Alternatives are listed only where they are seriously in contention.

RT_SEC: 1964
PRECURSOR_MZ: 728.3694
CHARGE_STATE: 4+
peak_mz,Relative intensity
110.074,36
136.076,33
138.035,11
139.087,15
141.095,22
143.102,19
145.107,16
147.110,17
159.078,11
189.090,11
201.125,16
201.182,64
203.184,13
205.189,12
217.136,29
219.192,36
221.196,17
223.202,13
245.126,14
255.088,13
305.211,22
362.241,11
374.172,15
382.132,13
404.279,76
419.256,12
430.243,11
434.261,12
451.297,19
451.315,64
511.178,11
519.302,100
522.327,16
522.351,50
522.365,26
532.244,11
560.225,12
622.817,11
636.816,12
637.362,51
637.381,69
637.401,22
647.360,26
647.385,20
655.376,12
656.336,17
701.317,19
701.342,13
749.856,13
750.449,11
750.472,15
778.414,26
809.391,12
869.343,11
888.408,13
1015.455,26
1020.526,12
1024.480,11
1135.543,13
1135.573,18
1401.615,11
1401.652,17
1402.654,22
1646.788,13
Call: [iTRAQ8plex]-VN[Deamidated]QMIEDHEPFEGESLLDAK[iTRAQ8plex] (confidence 0.98)
Calculated monoisotopic mass: 2909.4578 Da | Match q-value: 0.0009 | Neutral mass: 2909.448 Da
Annotated peaks:
| m/z | ion |
|---|---|
| 110.074 | H immonium |
| 245.126 | internal-PF |
| 305.211 | whole tag |
| 374.172 | internal-MIE |
| 382.132 | internal-EDH |
| 404.279 | b(1) |
| 451.315 | y(1) |
| 511.178 | internal-EDHE |
| 519.302 | b(2) |
| 522.351 | y(2) |
| 636.816 | b(8)²⁺ |
| 637.381 | y(3) |
| 647.360 | b(3) |
| 701.342 | b(9)²⁺ |
| 749.856 | b(10)²⁺ |
| 750.472 | y(4) |
| 778.414 | b(4) |
| 1015.455 | b(15)-H2O²⁺ |
| 1020.526 | b(6) |
| 1024.480 | b(15)²⁺ |
| 1135.573 | b(7) |
| 1401.652 | b(9) |
| 1402.654 | b(9) M+1 |

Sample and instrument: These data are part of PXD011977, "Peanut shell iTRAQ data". Sample from Arachis hypogaea. The peptides result from digestion with trypsin. The mass spectrometer was TripleTOF 5600.